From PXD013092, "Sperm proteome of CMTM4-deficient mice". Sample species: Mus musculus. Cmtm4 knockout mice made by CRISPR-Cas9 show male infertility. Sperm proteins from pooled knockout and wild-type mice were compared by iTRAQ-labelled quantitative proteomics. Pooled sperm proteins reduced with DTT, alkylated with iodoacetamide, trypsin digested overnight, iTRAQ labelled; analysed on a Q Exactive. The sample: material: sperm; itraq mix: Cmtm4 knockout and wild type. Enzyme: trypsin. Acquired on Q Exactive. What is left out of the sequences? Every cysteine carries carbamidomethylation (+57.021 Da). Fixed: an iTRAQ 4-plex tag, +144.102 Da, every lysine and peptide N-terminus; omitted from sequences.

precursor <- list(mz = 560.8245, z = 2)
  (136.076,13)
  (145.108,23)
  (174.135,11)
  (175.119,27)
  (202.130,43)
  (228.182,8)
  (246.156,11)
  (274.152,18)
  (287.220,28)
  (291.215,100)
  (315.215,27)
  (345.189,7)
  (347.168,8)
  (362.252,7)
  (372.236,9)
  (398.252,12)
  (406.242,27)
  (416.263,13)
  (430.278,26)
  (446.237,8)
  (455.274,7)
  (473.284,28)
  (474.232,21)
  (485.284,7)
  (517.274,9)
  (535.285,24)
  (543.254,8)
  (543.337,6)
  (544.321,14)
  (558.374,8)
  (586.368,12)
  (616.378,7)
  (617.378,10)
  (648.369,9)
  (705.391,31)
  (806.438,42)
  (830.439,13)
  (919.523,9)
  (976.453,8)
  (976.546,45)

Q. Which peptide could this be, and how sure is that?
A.
  GITGIEDK, 0.99

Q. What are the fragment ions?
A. 145.108 is tag ion; 174.135 is a1; 202.130 is b1; 287.220 is a2; 291.215 is y1; 315.215 is b2; 398.252 is b3-H2O; 406.242 is y2; 416.263 is b3; 455.274 is b4-H2O; 473.284 is b4; 517.274 is y3-H2O; 535.285 is y3; 558.374 is a5; 586.368 is b5; 648.369 is y4; 705.391 is y5; 806.438 is y6; 830.439 is b7; 919.523 is y7

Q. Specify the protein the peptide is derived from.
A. Transketolase (Tkt, P40142), residues 247 to 254.

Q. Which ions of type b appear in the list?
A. b1, b2, b3, b4, b5 and b7.

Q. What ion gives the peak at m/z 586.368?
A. m/z: 586.368 | Ion: b5 | Description: the first 5 residues (GITGI), charge 1+